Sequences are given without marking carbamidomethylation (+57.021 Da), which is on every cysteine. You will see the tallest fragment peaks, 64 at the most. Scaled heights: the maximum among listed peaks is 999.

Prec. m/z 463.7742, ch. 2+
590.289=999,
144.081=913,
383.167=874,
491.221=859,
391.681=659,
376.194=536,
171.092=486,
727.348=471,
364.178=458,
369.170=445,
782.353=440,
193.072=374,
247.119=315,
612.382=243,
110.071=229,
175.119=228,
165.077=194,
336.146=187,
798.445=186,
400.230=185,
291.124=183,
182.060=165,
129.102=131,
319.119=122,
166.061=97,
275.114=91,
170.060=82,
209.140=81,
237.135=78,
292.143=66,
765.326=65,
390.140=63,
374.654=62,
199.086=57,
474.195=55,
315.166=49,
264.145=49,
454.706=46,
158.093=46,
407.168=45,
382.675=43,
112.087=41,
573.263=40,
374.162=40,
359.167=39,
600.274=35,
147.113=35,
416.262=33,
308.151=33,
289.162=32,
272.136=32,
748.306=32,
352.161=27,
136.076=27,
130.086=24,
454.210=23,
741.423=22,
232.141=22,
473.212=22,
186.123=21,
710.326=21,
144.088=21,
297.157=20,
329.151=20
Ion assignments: 175.119 [y1 +R], 232.141 [y2 +G], 416.262 [y4 +AI], 612.382 [y6 +PV], 741.423 [y7 +E], 798.445 [y8 +G], 186.123 [b2 +KG], 315.166 [b3 +E], 158.093 [y1-17], 297.157 [b3-18], 112.087 [R-17 immonium]
Hits:
1. KGEPVAIGR, highly likely
Formula: C40H71N13O12 | Theoretical neutral mass: 925.5345 Da | Precursor mass error: -0.7 ppm | Share of listed intensity explained: 8% | Organism: Dehalobacter restrictus | Order not fixed by the main ion series: P4-V5, A6-I7

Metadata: This one is from Dehalobacter restrictus. Cleavage enzyme: trypsin. Data were collected with HCD fragmentation on Orbitrap Exploris 480.